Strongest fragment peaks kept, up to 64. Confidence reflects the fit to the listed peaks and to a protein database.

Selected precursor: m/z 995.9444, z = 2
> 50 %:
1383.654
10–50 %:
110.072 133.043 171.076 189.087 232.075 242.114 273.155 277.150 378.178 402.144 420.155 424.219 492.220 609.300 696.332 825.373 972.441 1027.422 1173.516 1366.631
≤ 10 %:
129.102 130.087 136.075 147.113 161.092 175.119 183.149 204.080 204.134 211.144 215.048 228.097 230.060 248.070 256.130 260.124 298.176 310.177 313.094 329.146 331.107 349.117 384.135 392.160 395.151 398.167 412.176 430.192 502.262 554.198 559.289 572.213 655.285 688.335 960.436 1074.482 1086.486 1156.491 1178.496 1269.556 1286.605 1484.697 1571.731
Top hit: STAC(+57.02)STPLSNFESGQNYK
Conf.: 99%
Modifications: carbamidomethylation on C4
Molecular formula: C83H127N23O32S
Monoisotopic mass: 1989.8738 Da
Precursor error: +0.2 ppm
Bonds covered: 15 of 17
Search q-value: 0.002
Termini: one end was not made by the enzyme
Matched peaks: 147.113 -> y1, 310.177 -> y2, 424.219 -> y3, 609.300 -> y5, 696.332 -> y6, 825.373 -> y7, 972.441 -> y8, 1086.486 -> y9, 1173.516 -> y10, 1286.605 -> y11, 1383.654 -> y12, 1484.697 -> y13, 1571.731 -> y14, 189.087 -> b2, 260.124 -> b3, 420.155 -> b4, 129.102 -> y1-18, 130.087 -> y1-17, 1156.491 -> y10-17, 1366.631 -> y12-17, 171.076 -> b2-18, 242.114 -> b3-18, 402.144 -> b4-18, 161.092 -> a2, 392.160 -> a4, 183.149 -> int. PL-28, 204.080 -> int. AC(+57.02)-28, 211.144 -> int. PL, 230.060 -> int. C(+57.02)S-18, 232.075 -> int. AC(+57.02), 248.070 -> int. C(+57.02)S, 298.176 -> int. PLS, 331.107 -> int. C(+57.02)ST-18, 349.117 -> int. C(+57.02)ST, 559.289 -> int. PLSNF, 688.335 -> int. PLSNFE, 133.043 -> C(cam) immonium, 136.075 -> Y immonium

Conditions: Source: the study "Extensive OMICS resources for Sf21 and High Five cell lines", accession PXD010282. Species listed for the study: Spodoptera frugiperda and Trichoplusia ni. Recorded for this sample: strain: Sf21; material: cells; extract: tryptic peptides, high pH reversed-phase prefractionated; method: MaxQuant Andromeda peak list, HCD FTMS. Proteolysis was carried out with trypsin. Where isotope peaks gave a fragment's charge, it was converted to its singly charged m/z.